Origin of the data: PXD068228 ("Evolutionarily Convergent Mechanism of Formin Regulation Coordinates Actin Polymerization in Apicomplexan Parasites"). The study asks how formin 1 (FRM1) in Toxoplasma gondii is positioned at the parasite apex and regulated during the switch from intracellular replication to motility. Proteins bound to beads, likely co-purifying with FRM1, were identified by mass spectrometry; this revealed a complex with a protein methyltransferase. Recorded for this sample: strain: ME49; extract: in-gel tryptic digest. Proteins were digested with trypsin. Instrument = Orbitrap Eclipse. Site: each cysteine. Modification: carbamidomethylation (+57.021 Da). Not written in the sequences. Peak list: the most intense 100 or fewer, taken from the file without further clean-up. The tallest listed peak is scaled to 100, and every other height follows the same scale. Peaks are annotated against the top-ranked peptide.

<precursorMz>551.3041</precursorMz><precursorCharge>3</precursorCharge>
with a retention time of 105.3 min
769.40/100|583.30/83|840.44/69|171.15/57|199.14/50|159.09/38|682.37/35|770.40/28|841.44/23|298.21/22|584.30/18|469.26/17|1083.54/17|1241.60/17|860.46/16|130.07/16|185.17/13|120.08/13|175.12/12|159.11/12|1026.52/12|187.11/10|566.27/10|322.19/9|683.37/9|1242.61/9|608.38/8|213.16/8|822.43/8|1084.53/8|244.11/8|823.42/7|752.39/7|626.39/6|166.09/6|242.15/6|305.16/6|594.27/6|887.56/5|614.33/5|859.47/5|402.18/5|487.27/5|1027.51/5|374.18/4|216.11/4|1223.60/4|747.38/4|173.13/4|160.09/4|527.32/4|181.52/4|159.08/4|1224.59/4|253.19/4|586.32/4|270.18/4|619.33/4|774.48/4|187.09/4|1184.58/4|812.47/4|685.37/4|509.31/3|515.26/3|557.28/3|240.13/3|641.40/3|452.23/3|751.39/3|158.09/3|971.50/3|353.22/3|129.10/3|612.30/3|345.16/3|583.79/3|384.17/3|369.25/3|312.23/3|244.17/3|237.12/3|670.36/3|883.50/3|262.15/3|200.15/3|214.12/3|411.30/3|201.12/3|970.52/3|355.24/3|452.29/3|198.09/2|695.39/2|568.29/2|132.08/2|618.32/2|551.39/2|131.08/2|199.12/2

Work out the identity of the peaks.
y1 +R 175.12, y2 +F 322.19, y3 +F 469.26, y4 +N 583.30, y5 +V 682.37, y6 +S 769.40, y7 +A 840.44, y8 +W 1026.52, y9 +G 1083.54, y10 +T 1184.58, y11 +G 1241.60, b2 +VV 199.14, b3 +V 298.21, b4 +L 411.30, b7 +GTG 626.39, b8 +W 812.47, b9 +A 883.50, y1-NH3 158.09, y2-NH3 305.16, y3-NH3 452.23, y4-NH3 566.27, y6-H2O 751.39, y7-H2O 822.43, y10-H2O++ 583.79, y11-H2O 1223.60, y11-H2O++ 612.30, b7-H2O 608.38, a2 171.15, GT-CO internal 131.08, GT internal 159.08, SV-CO internal 159.11, VL-CO internal 185.17, SV internal 187.11, VL internal 213.16, VN internal 214.12, GW-CO internal 216.11, GW internal 244.11, VLG internal 270.18, VVL internal 312.23, TGW internal 345.16, VVLG internal 369.25, GTGW internal 402.18, imm F 120.08, imm W 159.09, imm W 13C 160.09, b2 13C 200.15, y4 13C 584.30, y5 13C 683.37, y6 13C 770.40, y7 13C 841.44, y8 13C 1027.51, y9 13C 1084.53, y11-H2O 13C 1224.59, y11 13C 1242.61

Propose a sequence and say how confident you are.
VVVLGTGWASVNFFR
Est. probability: 99%
Alternatives: none close